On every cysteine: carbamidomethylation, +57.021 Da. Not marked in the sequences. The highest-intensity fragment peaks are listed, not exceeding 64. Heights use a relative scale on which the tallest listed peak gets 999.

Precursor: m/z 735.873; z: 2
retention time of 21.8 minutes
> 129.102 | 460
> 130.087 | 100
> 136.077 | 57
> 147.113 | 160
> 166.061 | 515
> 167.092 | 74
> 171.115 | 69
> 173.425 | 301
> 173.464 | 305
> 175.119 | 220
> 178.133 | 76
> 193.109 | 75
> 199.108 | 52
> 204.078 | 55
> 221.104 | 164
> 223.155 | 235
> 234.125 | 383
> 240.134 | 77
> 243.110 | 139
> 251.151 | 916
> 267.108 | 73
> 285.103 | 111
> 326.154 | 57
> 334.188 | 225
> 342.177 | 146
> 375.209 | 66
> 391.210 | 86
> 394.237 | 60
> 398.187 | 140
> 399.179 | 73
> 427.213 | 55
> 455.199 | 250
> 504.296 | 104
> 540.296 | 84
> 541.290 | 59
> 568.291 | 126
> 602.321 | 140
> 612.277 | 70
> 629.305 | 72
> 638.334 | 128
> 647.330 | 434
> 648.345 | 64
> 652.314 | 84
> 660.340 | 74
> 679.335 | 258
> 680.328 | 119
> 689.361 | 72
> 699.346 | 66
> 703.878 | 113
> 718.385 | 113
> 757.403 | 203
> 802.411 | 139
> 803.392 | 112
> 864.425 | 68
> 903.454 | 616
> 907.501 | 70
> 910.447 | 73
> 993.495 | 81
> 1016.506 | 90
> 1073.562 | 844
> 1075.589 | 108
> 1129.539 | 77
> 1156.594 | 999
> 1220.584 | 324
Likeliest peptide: IHM(ox)GITAENIAER 0.99
Mods: oxidation on M3 | Molecular formula: C61H103N19O21S | Theoretical neutral mass: 1469.7297 Da | Share of listed intensity explained: 54% | Bonds covered: 8 of 12 | From protein: Acetyl-CoA C-acetyltransferase (atoB, D5RE94) | Location: 156-168 | Taxon: Fusobacterium nucleatum | Precursor neutral mass: 1469.731 Da
Fragment matches: y(1) at 175.119, y(5) at 602.321, y(7) at 802.411, y(8) at 903.454, y(10) at 1073.562, y(11) at 1220.584, y(12)++ at 679.335, b(2) at 251.151, b(3) at 398.187, b(4) at 455.199, b(5) at 568.291, y(11)-CH4SO at 1156.594, y(12)-CH4SO++ at 647.330, b(3)-CH4SO at 334.188, b(4)-CH4SO at 391.210, b(5)-CH4SO at 504.296, a(2) at 223.155, a(4) at 427.213, a(5) at 540.296, parent-CH4SO++ at 703.878

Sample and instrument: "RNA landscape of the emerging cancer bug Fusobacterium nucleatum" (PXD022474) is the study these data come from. Sample source (organism): Fusobacterium nucleatum subsp. nucleatum ATCC 23726. Recorded for this sample: strain: ATCC 23726. enzyme=trypsin. Note that the data were acquired on Orbitrap Fusion with HCD fragmentation.